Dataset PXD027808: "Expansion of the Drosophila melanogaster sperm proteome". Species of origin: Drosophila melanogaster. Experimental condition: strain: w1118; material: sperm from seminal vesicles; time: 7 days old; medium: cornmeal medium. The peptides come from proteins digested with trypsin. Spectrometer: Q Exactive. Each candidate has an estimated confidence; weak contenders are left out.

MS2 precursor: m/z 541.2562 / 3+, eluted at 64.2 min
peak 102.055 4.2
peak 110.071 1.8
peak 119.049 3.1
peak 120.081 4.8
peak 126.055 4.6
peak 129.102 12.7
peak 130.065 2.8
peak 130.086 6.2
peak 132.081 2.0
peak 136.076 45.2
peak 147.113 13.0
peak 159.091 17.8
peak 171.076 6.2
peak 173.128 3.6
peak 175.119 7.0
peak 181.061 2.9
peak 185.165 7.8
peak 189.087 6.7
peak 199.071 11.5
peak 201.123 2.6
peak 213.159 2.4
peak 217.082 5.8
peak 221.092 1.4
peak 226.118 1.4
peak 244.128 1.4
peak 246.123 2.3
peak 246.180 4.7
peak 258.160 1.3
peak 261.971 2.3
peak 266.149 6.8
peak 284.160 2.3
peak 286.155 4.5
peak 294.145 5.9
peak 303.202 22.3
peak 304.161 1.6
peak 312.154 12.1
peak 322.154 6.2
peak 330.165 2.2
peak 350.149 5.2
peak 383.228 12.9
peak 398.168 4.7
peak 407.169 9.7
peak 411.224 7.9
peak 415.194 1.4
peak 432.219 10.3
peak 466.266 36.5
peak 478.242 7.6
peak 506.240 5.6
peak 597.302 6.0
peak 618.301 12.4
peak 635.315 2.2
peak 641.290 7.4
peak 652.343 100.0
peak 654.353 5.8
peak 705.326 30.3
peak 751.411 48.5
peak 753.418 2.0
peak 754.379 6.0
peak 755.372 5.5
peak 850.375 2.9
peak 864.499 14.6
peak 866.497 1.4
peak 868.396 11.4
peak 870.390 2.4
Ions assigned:
| m/z | ion |
|---|---|
| 175.119 | y1 +R |
| 304.161 | y2 +E |
| 432.219 | y3 +Q |
| 618.301 | y4 +W |
| 705.326 | y5 +S |
| 868.396 | y6 +Y |
| 244.128 | b2 +DK |
| 641.290 | b5 +YYA |
| 754.379 | b6 +L |
| 286.155 | y2-18 |
| 415.194 | y3-17 |
| 850.375 | y6-18 |
| 226.118 | b2-18 |
| 398.168 | internal YYA |
| 102.055 | imm(E) |
| 136.076 | imm(Y) |
| 159.091 | imm(W) |
Peptide: DKYYALYSWQER
Probability correct: 90%
Chemical formula: C76H104N18O22
Theoretical neutral mass: 1620.7573 Da
Mass error: -6.5 ppm
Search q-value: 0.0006
Source protein: Dynein heavy chain at 62B (Dhc62B, Q7KVA7)
Protein positions: 415-426
Protein's organism: Drosophila melanogaster
Observed mass: 1620.747 Da
Order not fixed by the main ion series: D1-K2, Y3-A5
Probably mixed in: ESLVWYGVK, charge 2, m/z 540.79; its peaks: y1 147.113, b2 217.082, y2 246.180, y3 303.202, b3 330.165, y4 466.266, y5 652.343, y6 751.411, y7 864.499